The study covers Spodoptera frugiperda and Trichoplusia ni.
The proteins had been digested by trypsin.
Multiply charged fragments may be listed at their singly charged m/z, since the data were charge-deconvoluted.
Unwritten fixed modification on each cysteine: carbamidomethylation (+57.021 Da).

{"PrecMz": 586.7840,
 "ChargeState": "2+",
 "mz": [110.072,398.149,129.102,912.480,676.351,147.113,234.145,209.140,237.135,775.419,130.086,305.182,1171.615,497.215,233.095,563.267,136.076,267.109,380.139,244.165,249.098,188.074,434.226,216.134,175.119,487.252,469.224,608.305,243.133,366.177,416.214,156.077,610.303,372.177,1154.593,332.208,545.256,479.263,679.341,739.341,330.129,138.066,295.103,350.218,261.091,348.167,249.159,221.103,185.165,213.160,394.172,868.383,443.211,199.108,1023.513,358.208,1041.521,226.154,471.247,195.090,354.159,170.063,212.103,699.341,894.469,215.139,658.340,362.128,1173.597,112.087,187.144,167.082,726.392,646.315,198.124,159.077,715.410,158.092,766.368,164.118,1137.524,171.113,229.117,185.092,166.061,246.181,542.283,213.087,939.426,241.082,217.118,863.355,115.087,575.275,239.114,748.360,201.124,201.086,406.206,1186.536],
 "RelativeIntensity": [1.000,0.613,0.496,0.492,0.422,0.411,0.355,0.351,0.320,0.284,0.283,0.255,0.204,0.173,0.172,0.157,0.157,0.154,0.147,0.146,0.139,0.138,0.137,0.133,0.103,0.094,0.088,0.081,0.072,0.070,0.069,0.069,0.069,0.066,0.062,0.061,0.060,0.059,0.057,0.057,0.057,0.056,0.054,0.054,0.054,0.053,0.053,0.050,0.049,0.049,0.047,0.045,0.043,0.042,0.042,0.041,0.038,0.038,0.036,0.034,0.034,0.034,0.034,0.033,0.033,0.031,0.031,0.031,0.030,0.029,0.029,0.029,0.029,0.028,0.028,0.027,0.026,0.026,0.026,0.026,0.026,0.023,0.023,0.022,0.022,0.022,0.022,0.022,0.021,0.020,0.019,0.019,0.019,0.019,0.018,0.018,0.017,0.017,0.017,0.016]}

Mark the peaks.
  147.11 y1 +K
  234.15 y2 +S
  305.18 y3 +A
  434.23 y4 +E
  563.27 y5 +E
  676.35 y6 +I
  775.42 y7 +V
  912.48 y8 +H
  1041.52 y9 +E
  261.09 b2 +ME
  398.15 b3 +H
  497.22 b4 +V
  610.30 b5 +I
  739.34 b6 +E
  868.38 b7 +E
  939.43 b8 +A
  129.10 y1-H2O
  130.09 y1-NH3
  216.13 y2-H2O
  217.12 y2-NH3
  416.21 y4-H2O
  545.26 y5-H2O
  658.34 y6-H2O
  894.47 y8-H2O
  1023.51 y9-H2O
  380.14 b3-H2O
  233.10 a2
  469.22 a4
  159.08 int AS
  185.17 int VI-CO
  201.09 int EA
  209.14 int HV-CO
  213.16 int VI
  215.14 int IE-CO
  237.14 int HV
  239.11 int EH-CO
  243.13 int IE
  249.10 int EH-H2O
  267.11 int EH
  330.13 int EEA
  348.17 int EHV-H2O
  350.22 int HVI
  366.18 int EHV
  372.18 int IEE
  443.21 int IEEA
  471.25 int VIEE
  479.26 int EHVI
  110.07 Imm-H

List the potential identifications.
MEHVIEEASK
P(correct): 99%

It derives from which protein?
Mitochondrial import inner membrane translocase subunit TIM44 (LOC118267829, A0A9R0D2Q3, Spodoptera frugiperda), residues 118 to 127; it is shared, with other genes numbering 2.

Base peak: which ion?
The signal at m/z 110.072 corresponds to Imm-H, namely the immonium ion of histidine.